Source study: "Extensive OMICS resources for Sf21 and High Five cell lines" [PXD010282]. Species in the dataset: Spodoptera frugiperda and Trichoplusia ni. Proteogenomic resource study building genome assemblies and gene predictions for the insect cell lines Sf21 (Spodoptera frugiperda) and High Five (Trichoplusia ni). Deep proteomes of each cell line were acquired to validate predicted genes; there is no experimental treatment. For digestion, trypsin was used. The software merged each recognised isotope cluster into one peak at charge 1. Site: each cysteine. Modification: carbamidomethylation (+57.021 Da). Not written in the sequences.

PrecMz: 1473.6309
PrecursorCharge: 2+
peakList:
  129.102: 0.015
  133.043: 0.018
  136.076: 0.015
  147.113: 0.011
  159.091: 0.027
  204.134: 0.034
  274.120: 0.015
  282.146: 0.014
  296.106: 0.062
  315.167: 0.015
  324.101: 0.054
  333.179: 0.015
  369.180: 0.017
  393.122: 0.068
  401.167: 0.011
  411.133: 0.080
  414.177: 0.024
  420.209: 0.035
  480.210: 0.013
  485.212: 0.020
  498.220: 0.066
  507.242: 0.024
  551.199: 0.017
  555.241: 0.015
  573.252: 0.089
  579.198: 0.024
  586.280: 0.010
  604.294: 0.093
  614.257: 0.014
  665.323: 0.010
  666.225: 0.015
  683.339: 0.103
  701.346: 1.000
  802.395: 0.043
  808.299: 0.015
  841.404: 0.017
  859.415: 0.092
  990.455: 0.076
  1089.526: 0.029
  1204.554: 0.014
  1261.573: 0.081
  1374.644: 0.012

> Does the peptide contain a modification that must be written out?
No reportable modification.

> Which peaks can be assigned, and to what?
m/z 147.113: y1+
m/z 204.134: y2+
m/z 333.179: y3+
m/z 420.209: y4+
m/z 507.242: y5+
m/z 604.294: y6+
m/z 701.346: y7+
m/z 802.395: y8+
m/z 859.415: y9+
m/z 990.455: y10+
m/z 1089.526: y11+
m/z 1204.554: y12+
m/z 1261.573: y13+
m/z 324.101: b2+
m/z 411.133: b3+
m/z 129.102: y1-H2O+
m/z 315.167: y3-H2O+
m/z 586.280: y6-H2O+
m/z 683.339: y7-H2O+
m/z 841.404: y9-H2O+
m/z 393.122: b3-H2O+
m/z 579.198: b4-H2O+
m/z 133.043: a1+
m/z 296.106: a2+
m/z 274.120: int SW
m/z 282.146: int PPS
m/z 369.180: int PPSS
m/z 401.167: int PSSE
m/z 498.220: int PPSSE
m/z 555.241: int PPSSEG
m/z 136.076: imm(Y)
m/z 159.091: imm(W)

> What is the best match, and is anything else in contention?
CYSWSAAESTWNEIGDVMGTPPSSEGK
How sure: secure